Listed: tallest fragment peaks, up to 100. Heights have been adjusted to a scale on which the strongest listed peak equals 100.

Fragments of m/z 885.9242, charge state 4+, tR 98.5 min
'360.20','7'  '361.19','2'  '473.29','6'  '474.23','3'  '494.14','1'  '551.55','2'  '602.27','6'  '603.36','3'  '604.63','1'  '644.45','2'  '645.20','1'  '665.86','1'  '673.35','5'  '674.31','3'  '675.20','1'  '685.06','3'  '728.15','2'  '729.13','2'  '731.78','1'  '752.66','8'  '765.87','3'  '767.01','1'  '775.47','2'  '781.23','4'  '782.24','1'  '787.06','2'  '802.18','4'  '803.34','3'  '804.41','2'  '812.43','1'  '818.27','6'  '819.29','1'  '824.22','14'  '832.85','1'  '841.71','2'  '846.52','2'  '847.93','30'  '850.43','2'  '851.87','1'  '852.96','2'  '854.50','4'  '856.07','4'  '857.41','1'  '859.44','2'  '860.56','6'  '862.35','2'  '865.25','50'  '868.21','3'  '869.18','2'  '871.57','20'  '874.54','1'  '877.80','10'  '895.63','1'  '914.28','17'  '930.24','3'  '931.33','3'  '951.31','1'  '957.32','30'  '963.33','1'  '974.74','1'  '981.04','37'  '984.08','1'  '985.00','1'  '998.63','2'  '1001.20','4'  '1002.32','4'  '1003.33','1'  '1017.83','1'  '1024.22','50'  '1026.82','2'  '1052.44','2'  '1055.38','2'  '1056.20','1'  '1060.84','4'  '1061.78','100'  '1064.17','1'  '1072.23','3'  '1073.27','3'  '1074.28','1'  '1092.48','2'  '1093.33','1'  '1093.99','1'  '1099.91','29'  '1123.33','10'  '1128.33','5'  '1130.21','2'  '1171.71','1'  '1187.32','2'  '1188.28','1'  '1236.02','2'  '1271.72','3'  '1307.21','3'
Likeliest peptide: [+229.1629]-RK[+229.1629]QDDADQDMMMAGMASQAAQEAEINAR - high
Chemical formula: C136[13C]8H240N42[15N]2O51S4
Error: +1.3 ppm
Source protein: Laminin subunit gamma-1 (LAMC1, P11047)
Taxon: Homo sapiens
Observed mass: 3539.668 Da
Order not shown by the fragments: R1-Q3, D4-E22, N26-A27
Labelled peaks: y3 at 360.20, y3 isotope at 361.19, y4 at 473.29, y5 at 602.27, y5 isotope at 603.36, y6 at 673.35, y6 isotope at 674.31, b3-17 at 854.50, b3 at 871.57, b27^3+ at 1123.33

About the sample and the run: The sample analysed here came from Homo sapiens. Conditions of this sample: run type: fraction series; material: hiPSC-derived pancreatic endocrine cells and adult pancreatic islets (mixed in TMT pool); extract: basic pH reversed-phase peptide fraction. Enzymatic digestion was performed using trypsin. Fragmentation by CID; spectra measured on Orbitrap Fusion. Fragment tolerance: 0.5 m/z.